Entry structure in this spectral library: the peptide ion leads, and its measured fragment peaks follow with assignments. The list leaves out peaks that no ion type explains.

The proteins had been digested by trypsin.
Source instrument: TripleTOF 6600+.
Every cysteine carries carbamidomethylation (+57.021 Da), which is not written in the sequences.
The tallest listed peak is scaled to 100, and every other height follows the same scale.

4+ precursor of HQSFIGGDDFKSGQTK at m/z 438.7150
110.072[14] immonium H, 120.080[51] immonium F, 129.102[32] y1-H2O, 147.113[6] y1, 249.094[8] b2-NH3,
266.126[19] b2, 335.145[11] b3-H2O, 353.157[35] b3, 433.237[8] y4, 482.217[72] b4-H2O,
500.227[100] b4, 520.269[27] y5, 570.269[83] y11++, 648.370[14] y6, 795.434[6] y7,
1082.514[11] y10
Posterior probability: 99%

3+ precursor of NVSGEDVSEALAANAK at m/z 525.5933
102.054[17] immonium E, 129.103[23] y1-H2O, 130.084[9] y1-NH3, 185.129[7] int. AL, 186.124[73] a2,
201.121[7] y2-NH3, 214.118[26] b2, 274.105[9] int. SGE, 301.151[10] b3, 332.195[12] y3,
389.130[19] int. SGED, 403.229[41] y4, 470.187[9] b5-NH3, 474.269[90] y5, 587.349[100] y6,
602.237[47] b6, 658.388[91] y7, 673.320[14] a7, 681.336[10] y14++, 684.285[11] b7-NH3,
701.308[19] b7, 770.329[16] b8-H2O, 771.315[9] b8-NH3, 787.433[26] y8, 788.330[10] b8,
874.460[64] y9, 899.379[17] b9-H2O, 917.384[14] b9, 970.409[7] b10-H2O, 971.407[10] b10-NH3,
973.535[12] y10, 988.426[31] b10, 1070.556[3] y11-H2O, 1088.570[7] y11, 1101.515[7] b11
Posterior probability: 99%

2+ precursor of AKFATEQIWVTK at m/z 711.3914
120.078[2] immonium F, 129.101[12] y1-H2O, 147.113[5] y1, 200.137[5] b2, 248.160[5] y2,
347.212[2] b3, 430.191[5] int. ATEQ, 533.310[9] y4, 602.824[7] y10-H2O++, 675.869[7] y11++,
774.463[5] y6, 903.490[5] y7, 1004.524[16] y8, 1075.579[19] y9, 1174.622[5] b10,
1222.647[23] y10, 1275.677[2] b11, 1421.783[100] precursor
Posterior probability: 99%